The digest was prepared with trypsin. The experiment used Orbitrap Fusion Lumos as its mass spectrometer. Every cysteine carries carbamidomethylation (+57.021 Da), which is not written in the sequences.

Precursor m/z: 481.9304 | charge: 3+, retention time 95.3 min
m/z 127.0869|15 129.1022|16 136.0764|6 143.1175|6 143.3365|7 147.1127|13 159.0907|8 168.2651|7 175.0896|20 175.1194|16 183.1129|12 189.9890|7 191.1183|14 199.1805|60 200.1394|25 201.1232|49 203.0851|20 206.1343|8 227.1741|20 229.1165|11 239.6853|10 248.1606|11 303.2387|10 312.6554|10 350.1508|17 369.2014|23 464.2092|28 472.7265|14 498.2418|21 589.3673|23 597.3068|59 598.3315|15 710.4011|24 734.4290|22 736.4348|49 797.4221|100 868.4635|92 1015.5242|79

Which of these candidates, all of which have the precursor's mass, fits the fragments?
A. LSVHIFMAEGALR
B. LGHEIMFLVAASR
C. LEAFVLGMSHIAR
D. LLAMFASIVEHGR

Answer: D
Matched b and y ion counts: 2 for A, 1 for B, 1 for C and 9 for D.

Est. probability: 99%
Peak labels: 175.0896: AM-CO internal; 175.1194: y1; 183.1129: SI-H2O internal; 199.1805: a2; 201.1232: SI internal; 203.0851: AM internal; 227.1741: b2; 229.1165: VE internal; 350.1508: AMF internal; 369.2014: y3; 498.2418: y4; 597.3068: y5; 710.4011: y6; 797.4221: y7; 868.4635: y8; 1015.5242: y9